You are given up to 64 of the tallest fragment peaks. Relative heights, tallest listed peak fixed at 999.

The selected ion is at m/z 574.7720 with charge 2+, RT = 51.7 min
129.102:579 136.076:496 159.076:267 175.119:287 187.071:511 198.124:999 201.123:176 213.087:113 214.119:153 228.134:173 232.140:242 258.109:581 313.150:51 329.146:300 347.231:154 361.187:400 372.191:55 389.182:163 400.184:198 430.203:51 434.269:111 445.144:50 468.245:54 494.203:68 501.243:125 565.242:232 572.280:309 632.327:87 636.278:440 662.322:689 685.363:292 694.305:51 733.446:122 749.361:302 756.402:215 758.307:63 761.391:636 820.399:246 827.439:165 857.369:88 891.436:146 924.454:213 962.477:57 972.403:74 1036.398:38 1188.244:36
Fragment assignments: a2 (159.076) | y1 (175.119) | b2 (187.071) | internal AAA (214.119) | y2 (232.140) | b3 (258.109) | b4 (329.146) | a5 (372.191) | b5 (400.184) | y4-CH4SO (430.203) | y4 (494.203) | y5-CH4SO (501.243) | y5 (565.242) | y6-CH4SO (572.280) | y6 (636.278) | y7-CH4SO (685.363) | y7 (749.361) | y8-CH4SO (756.402) | y8 (820.399) | y9-CH4SO (827.439) | y9 (891.436) | y10 (962.477)
Leading candidate: DAAAALAAM(ox)N(deam)GR
Match confidence: confident, 99%
Modifications: oxidation on M9 and deamidation on N10 | Molecular formula: C45H77N15O18S | Error: +0.2 ppm | Share of listed intensity explained: 48% | Cleavages seen: 9 of 11 | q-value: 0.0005 | Taxon: Homo sapiens | Measured neutral mass: 1147.529 Da | Order not fixed by the main ion series: D1-A2, M9-N10

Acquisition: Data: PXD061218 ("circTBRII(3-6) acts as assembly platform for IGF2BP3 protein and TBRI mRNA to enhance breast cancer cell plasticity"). Sample organism: Homo sapiens. The sample: strain: MDA-MB-231; material: cell lysate; extract: RNA pull-down with biotinylated antisense probe, on-bead tryptic digest. The protein sample was treated with trypsin for digestion. Which instrument and fragmentation? Orbitrap Exploris 480 and HCD.